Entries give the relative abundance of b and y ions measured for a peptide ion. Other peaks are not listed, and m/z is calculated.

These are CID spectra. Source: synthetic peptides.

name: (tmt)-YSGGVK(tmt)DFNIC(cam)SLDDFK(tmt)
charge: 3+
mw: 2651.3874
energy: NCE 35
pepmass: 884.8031
mzs: [583.335, 523.344, 1065.532, 713.890, 770.432, 1008.019, 638.371, 1130.588, 1487.740, 850.448, 1113.545, 753.398, 866.482, 953.514, 656.869, 950.506, 1139.067, 376.276, 393.234, 893.964, 1087.072, 1226.629, 525.821, 980.516, 1165.662, 1340.672, 594.308, 480.266, 693.377, 1058.561, 1426.773, 1539.857, 1602.767, 537.287, 1030.050, 1050.635, 1312.730, 801.887]
intensities: [1000, 690, 630, 460, 430, 420, 350, 270, 240, 230, 220, 180, 160, 150, 110, 110, 110, 100, 90, 90, 80, 80, 70, 70, 70, 60, 50, 40, 40, 40, 30, 30, 30, 20, 20, 20, 20, 10]
assignment: ["b7 2+", "y2", "b15 2+", "b9 2+", "b10 2+", "b14 2+", "y3", "y16 2+", "y10", "b11 2+", "y7", "y4", "y5", "y6", "b8 2+", "b13 2+", "b16 2+", "y1", "b1", "b12 2+", "y15 2+", "y8", "b6 2+", "y12 2+", "b7", "y9", "b4", "b2", "b5", "y14 2+", "b9", "b10", "y11", "b3", "y13 2+", "b6", "b8", "y11 2+"]

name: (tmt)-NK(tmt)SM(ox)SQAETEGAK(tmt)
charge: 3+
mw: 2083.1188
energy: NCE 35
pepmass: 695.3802
mzs: [675.858, 504.334, 734.425, 790.903, 611.337, 633.377, 376.276, 726.382, 863.467, 934.504, 575.301, 819.414, 447.313, 854.932, 935.538]
intensities: [1000, 778, 667, 667, 444, 444, 333, 333, 333, 333, 222, 222, 111, 111, 111]
assignment: ["b8 2+", "y3", "y5", "b10 2+", "b7 2+", "y4", "y1", "b9 2+", "y6", "y7", "y9 2+", "b11 2+", "y2", "b12 2+", "b4"]

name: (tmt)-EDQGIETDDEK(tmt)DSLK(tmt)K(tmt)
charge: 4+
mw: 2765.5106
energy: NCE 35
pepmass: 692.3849
mzs: [467.328, 512.331, 550.673, 917.441, 622.698, 474.240, 765.100, 846.618, 1117.521, 469.316, 1232.548, 803.442, 659.320, 797.755, 901.446, 933.650, 602.298, 722.414, 359.213, 376.276, 772.404, 859.928, 883.019, 998.064, 589.015, 825.506, 524.842, 665.712, 703.471, 1361.591, 367.270, 423.812, 733.534, 767.992, 960.957, 1083.117, 1002.494]
intensities: [1000, 830, 780, 410, 260, 220, 220, 210, 190, 170, 170, 140, 120, 100, 100, 90, 80, 70, 60, 50, 50, 50, 50, 50, 40, 40, 30, 30, 30, 30, 20, 20, 20, 20, 20, 20, 10]
assignment: ["y4 2+", "y7 3+", "y8 3+", "b12 2+", "y10 3+", "b2", "y14 3+", "y3", "b8", "y6 3+", "b9", "y15 3+", "b4", "b15 3+", "b6", "y4", "b3", "y13 3+", "b1", "y1", "b5", "b11 2+", "y9 2+", "y11 2+", "y9 3+", "y8 2+", "y5 2+", "y11 3+", "y6 2+", "b10", "y2 2+", "y3 2+", "y2", "y7 2+", "b13 2+", "y13 2+", "b7"]

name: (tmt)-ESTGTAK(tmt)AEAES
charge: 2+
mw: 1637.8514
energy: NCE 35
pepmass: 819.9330
mzs: [767.412, 667.372, 776.399, 702.890, 602.851, 567.332, 1280.653, 705.362, 1092.573, 863.467, 934.504, 604.314, 359.213, 547.292, 446.245, 467.756, 1193.621, 518.280, 1035.552, 1204.694, 597.314, 1133.657]
intensities: [1000, 880, 770, 420, 290, 190, 130, 110, 110, 100, 90, 70, 60, 60, 40, 40, 40, 30, 30, 30, 20, 20]
assignment: ["b11 2+", "b9 2+", "b6", "b10 2+", "b8 2+", "b7 2+", "y11", "b5", "y9", "y6", "y7", "b4", "b1", "b3", "b2", "y7 2+", "y10", "y8 2+", "y8", "b8", "y10 2+", "b7"]